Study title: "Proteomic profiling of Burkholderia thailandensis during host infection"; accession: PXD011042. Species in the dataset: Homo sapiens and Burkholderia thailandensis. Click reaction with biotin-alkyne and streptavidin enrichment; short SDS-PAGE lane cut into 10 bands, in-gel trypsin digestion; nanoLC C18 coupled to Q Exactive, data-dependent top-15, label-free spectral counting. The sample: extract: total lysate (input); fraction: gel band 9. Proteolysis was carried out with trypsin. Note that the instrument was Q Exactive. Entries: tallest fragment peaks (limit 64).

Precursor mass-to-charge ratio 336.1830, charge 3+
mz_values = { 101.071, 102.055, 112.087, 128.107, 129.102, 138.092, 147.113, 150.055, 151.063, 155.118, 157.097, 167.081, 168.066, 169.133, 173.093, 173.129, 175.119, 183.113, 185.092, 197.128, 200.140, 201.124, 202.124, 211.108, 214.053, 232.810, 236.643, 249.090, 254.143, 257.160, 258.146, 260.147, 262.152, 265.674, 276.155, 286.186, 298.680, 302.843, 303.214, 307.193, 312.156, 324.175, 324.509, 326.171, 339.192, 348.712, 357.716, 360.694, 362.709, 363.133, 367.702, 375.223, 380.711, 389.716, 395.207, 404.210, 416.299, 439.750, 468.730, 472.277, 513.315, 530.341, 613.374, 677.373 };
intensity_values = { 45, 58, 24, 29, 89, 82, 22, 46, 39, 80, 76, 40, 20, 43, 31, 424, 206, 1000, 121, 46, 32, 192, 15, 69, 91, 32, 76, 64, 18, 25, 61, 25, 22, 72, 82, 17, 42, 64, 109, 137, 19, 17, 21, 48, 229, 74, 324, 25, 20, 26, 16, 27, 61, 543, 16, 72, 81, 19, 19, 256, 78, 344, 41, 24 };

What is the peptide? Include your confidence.
1) EVTM(+15.99)NIKR, probability 99%

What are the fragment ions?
[(389.716, "y6 2+"), (530.341, "y4"), (357.716, "y6-CH4SO 2+"), (339.192, "y5 2+"), (175.119, "y1"), (201.124, "a2"), (307.193, "y5-CH4SO 2+"), (303.214, "y2"), (416.299, "y3"), (513.315, "y4-NH3"), (265.674, "y4 2+"), (211.108, "b2-H2O"), (380.711, "y6-H2O 2+"), (102.055, "a1"), (613.374, "y5-CH4SO"), (200.140, "y3-NH3 2+"), (363.133, "int. TM(+15.99)N"), (260.147, "y6 3+"), (257.160, "y4-NH3 2+"), (112.087, "Imm-R-NH3"), (677.373, "y5"), (312.156, "b3-H2O"), (286.186, "y2-NH3")]